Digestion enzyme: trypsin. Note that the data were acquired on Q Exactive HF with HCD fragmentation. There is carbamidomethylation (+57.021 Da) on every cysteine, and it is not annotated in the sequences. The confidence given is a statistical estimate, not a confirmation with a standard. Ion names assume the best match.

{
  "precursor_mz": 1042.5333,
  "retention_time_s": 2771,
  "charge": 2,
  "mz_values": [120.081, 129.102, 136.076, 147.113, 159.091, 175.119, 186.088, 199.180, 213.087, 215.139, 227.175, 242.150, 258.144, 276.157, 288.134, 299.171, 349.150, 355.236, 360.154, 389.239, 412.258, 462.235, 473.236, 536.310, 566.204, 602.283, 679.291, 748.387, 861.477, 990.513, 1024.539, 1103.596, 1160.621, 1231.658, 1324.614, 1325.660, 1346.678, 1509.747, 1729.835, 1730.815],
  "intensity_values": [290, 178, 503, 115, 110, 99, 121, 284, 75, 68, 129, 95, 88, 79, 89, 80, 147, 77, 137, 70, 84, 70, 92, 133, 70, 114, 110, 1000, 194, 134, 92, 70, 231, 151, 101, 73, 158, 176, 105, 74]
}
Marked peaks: [(748.387, "y6+"), (136.076, "imm. Y"), (120.081, "imm. F"), (199.180, "a2+"), (1160.621, "y10+"), (861.477, "y7+"), (129.102, "y1-H2O+"), (1509.747, "y13+"), (1346.678, "y12+"), (1231.658, "y11+"), (349.150, "internal QGY"), (360.154, "internal PDF"), (990.513, "y8+"), (536.310, "y4+"), (227.175, "b2+"), (186.088, "internal QG"), (147.113, "y1+"), (602.283, "internal PDFIE"), (1729.835, "y15+"), (242.150, "internal IQ"), (473.236, "internal IPDF"), (258.144, "y2-H2O+"), (412.258, "b4+"), (299.171, "internal IQG"), (276.157, "y2+"), (355.236, "b3+"), (213.087, "internal PD"), (1103.596, "y9+"), (389.239, "y3+"), (462.235, "internal IQGY")]
Assignment: IIQGYYDAGLEIPDFIEK
Confidence: 99%
Also possible: none close
Precursor mass error: +0.3 ppm | Explained intensity: 85% | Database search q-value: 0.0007 | Measured neutral mass: 2083.052 Da